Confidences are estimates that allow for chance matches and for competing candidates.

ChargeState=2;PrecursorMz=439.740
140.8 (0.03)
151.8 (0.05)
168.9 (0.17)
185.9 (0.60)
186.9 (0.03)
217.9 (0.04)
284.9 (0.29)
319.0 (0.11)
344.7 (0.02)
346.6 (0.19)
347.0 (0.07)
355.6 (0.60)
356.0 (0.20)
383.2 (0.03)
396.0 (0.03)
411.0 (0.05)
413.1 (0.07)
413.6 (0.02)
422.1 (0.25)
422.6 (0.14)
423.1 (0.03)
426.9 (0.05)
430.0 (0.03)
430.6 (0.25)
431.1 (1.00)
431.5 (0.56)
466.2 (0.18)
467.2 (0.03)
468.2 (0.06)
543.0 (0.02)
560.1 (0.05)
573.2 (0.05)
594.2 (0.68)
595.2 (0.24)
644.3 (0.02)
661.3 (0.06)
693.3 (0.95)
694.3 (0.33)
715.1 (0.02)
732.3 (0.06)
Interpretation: GQVQFTAK
Chance of being right: 99%
Cleavages seen: 6 of 7 | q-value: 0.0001 | Order not fixed by the main ion series: G1-Q2
Fragment matches: 217.9 -> y2+, 319.0 -> y3+, 466.2 -> y4+, 594.2 -> y5+, 693.3 -> y6+, 185.9 -> b2+, 284.9 -> b3+, 413.1 -> b4+, 560.1 -> b5+, 661.3 -> b6+, 732.3 -> b7+, 168.9 -> b2-NH3+, 396.0 -> b4-NH3+, 644.3 -> b6-NH3+, 431.1 -> precursor-H2O++, 431.5 -> precursor-NH3++, 467.2 -> y4+ iso1, 595.2 -> y5+ iso1, 694.3 -> y6+ iso1

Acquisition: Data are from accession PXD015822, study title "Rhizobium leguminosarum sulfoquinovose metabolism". Sample origin: Rhizobium cf. leguminosarum. Sample conditions: material: whole cell lysate; treatment: sulfoquinovose. Peptides were produced with trypsin as the protease. MS instrument: LTQ Orbitrap Elite | fragmentation: CID. Low-resolution MS/MS; allow 0.5 m/z on fragment masses.